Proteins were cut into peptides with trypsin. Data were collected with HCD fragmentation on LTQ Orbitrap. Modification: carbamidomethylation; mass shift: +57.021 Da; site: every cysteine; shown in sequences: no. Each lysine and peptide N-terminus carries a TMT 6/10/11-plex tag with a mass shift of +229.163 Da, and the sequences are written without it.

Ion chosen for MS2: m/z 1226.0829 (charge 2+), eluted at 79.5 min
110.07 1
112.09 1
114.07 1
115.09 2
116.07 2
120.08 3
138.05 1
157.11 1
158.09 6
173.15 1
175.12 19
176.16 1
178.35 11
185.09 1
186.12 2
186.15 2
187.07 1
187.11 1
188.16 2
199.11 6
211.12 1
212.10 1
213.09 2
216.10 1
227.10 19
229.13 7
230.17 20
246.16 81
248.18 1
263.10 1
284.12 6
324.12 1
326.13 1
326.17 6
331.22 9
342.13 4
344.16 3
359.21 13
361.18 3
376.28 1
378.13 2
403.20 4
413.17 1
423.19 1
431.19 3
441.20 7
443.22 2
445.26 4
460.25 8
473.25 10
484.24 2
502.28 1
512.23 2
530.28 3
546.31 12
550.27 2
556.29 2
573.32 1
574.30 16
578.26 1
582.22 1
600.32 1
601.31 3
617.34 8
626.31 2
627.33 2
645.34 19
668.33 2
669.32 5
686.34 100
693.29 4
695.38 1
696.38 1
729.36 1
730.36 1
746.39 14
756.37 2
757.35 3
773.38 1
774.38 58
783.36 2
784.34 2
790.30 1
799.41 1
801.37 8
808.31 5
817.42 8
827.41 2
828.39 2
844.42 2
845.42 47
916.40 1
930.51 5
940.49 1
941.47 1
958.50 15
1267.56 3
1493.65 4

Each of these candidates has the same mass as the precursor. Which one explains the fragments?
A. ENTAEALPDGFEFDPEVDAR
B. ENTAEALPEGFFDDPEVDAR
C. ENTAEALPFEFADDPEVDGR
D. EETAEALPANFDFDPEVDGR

Best fit: B
The b and y ion matches total 14 for A, 16 for B, 9 for C and 2 for D.

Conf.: fairly confident
Fragment matches:
mz,ion
112.09,R-NH3 immonium
120.08,F immonium
157.11,y1-H2O
158.09,y1-NH3
175.12,y1
185.09,int. DP-CO
187.07,int. EG
199.11,int. PE-CO
213.09,int. DP
216.10,int. NT
227.10,int. PE
229.13,y2-NH3
230.17,cleaved tag
246.16,y2
263.10,int. FD
284.12,int. PEG
324.12,int. DPE-H2O
326.17,int. PEV
331.22,a1
342.13,int. DPE
344.16,y3-NH3
359.21,b1
361.18,y3
378.13,int. FDD
431.19,int. PEGF
441.20,int. DPEV
443.22,y4-NH3
445.26,a2
460.25,y4
473.25,b2
512.23,int. PEVDA
546.31,a3
556.29,b3-H2O
574.30,b3
578.26,int. PEGFF
617.34,a4
627.33,b4-H2O
645.34,b4
668.33,y6-H2O
669.32,y6-NH3
686.34,y6
693.29,int. PEGFFD
746.39,a5
756.37,b5-H2O
757.35,b5-NH3
774.38,b5
783.36,y7-H2O
784.34,y7-NH3
801.37,y7
817.42,a6
827.41,b6-H2O
828.39,b6-NH3
845.42,b6
916.40,y8
930.51,a7
940.49,b7-H2O
941.47,b7-NH3
958.50,b7
1267.56,y11
1493.65,y13